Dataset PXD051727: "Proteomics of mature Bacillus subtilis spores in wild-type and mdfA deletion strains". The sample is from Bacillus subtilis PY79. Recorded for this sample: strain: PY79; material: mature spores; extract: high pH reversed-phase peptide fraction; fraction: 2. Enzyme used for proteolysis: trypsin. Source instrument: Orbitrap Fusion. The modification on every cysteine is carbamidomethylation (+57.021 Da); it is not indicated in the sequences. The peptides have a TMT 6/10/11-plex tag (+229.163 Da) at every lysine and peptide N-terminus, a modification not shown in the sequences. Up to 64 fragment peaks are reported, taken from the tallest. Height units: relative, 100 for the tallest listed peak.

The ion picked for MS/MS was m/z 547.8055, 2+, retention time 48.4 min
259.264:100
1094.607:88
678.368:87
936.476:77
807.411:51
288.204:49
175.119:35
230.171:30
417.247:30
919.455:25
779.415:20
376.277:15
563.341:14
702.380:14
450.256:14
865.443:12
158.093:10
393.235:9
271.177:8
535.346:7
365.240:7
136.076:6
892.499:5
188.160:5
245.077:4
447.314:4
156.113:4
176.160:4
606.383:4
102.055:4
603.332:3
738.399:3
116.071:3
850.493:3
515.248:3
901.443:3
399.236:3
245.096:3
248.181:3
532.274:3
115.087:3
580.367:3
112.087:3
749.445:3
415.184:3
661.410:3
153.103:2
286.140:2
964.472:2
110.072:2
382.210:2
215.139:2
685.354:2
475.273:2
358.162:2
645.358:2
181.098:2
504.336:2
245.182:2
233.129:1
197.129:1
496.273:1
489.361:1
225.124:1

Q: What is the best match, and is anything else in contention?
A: YGLDELR (confidence 99%)

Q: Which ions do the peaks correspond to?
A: immonium E 102.055, immonium R-NH3 112.087, immonium Y 136.076, y1-NH3 158.093, y1 175.119, whole tag 230.171, int. DE 245.077, y2-NH3 271.177, int. GLD 286.140, y2 288.204, int. LDE 358.162, a1 365.240, b1 393.235, y3-H2O 399.236, int. GLDE 415.184, y3 417.247, b2 450.256, y4-NH3 515.248, y4 532.274, a3 535.346, b3 563.341, y5 645.358, b4 678.368, y6-NH3 685.354, y6 702.380, a5 779.415, b5 807.411, precursor 1094.607